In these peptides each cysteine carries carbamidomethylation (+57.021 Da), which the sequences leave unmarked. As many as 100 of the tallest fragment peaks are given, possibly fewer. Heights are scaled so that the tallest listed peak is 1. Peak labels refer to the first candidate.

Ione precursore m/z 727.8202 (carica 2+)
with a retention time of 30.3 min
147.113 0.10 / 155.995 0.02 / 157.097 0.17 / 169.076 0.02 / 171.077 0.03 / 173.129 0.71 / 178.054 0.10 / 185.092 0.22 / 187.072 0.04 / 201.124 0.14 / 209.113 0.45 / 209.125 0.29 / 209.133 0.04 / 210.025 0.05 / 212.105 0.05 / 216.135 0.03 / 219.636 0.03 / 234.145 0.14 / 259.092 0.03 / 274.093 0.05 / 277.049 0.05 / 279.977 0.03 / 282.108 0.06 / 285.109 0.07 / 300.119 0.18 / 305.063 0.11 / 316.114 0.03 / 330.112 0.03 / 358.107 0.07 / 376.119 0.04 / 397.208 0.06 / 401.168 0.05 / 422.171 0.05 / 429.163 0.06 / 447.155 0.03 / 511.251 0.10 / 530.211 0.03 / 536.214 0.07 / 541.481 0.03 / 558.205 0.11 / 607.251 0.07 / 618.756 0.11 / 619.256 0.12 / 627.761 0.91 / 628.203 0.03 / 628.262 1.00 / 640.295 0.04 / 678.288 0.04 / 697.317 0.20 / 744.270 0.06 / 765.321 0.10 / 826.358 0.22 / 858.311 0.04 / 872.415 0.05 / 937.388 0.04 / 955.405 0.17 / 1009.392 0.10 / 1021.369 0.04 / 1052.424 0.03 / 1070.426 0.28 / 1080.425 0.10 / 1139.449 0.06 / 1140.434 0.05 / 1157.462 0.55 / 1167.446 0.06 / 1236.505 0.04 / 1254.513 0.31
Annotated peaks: 147.113 -> y1 | 157.097 -> int PS-CO | 173.129 -> a2 | 185.092 -> int PS | 187.072 -> int EG | 201.124 -> b2 | 216.135 -> y2-H2O | 234.145 -> y2 | 259.092 -> int EE | 282.108 -> int PSD-H2O | 300.119 -> int PSD | 316.114 -> int EEG | 397.208 -> y3 | 429.163 -> int PSDE | 511.251 -> y4 | 558.205 -> int PSDEE | 618.756 -> y11-H2O++ | 619.256 -> y11-H2O++ isotope | 627.761 -> y11++ | 628.262 -> y11++ isotope | 640.295 -> y5 | 697.317 -> y6 | 826.358 -> y7 | 937.388 -> y8-H2O | 955.405 -> y8 | 1052.424 -> y9-H2O | 1070.426 -> y9 | 1139.449 -> y10-H2O | 1140.434 -> y10-NH3 | 1157.462 -> y10 | 1236.505 -> y11-H2O | 1254.513 -> y11
Plausible peptides:
#1 SLPSDEEGENYSK - 99%
Modifications: none | Molecular formula: C60H91N15O27 | Theoretical neutral mass: 1453.6209 Da | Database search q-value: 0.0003 | Protein match: Proenkephalin-A (Penk, P22005) | Position in protein: 241-253 | Neutral mass: 1453.626 Da | Stretches of unproven order: S1-L2

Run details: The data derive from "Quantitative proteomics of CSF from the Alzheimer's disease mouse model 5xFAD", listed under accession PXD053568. This one is from Mus musculus. The digest was prepared with trypsin. Run on Q Exactive HF, fragmented with HCD.